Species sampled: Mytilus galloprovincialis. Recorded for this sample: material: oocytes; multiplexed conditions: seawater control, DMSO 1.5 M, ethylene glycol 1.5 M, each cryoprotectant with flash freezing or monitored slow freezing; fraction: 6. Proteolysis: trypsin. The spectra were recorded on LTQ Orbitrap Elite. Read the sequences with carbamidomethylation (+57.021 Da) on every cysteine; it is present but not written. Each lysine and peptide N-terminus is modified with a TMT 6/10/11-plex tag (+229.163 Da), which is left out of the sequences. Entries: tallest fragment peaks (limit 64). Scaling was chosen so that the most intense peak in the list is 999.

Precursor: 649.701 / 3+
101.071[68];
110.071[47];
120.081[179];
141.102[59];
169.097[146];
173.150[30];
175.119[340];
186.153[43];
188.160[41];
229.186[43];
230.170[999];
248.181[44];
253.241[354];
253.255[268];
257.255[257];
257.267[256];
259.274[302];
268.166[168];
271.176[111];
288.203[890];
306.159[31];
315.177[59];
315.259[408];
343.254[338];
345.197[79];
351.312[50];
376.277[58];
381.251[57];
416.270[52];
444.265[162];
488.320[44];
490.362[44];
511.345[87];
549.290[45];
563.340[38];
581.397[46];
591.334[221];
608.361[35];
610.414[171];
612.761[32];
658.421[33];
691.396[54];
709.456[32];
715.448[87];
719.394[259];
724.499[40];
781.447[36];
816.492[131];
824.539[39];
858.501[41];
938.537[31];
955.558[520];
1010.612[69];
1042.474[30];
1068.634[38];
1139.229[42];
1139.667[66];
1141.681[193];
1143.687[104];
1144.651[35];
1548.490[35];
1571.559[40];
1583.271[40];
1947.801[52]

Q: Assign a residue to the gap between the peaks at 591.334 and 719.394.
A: That is a gap of 128.060, so it matches glutamine (Q) (residue mass 128.059).

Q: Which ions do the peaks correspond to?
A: y1 +R (175.12) | y2 +I (288.20) | y4 +SL (488.32) | y6 +AV (658.42) | y7 +G (715.45) | y8 +T (816.49) | b1 +D (345.20) | b2 +V (444.27) | b3 +F (591.33) | b4 +Q (719.39) | y2-NH3 (271.18) | a2 (416.27) | a3 (563.34) | a4 (691.40) | imm. Q (101.07) | imm. F (120.08) | intact tag (230.17)

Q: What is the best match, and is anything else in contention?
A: DVFQVNAQTGAVSLIR, probability 0.99

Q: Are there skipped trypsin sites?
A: Count: 0.

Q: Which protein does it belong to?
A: cellulase (MGAL_10B058072, A0A8B6CAT4), residues 91 to 106; number of other genes with the same peptide: 1.

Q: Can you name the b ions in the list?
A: b1, b2, b3 and b4.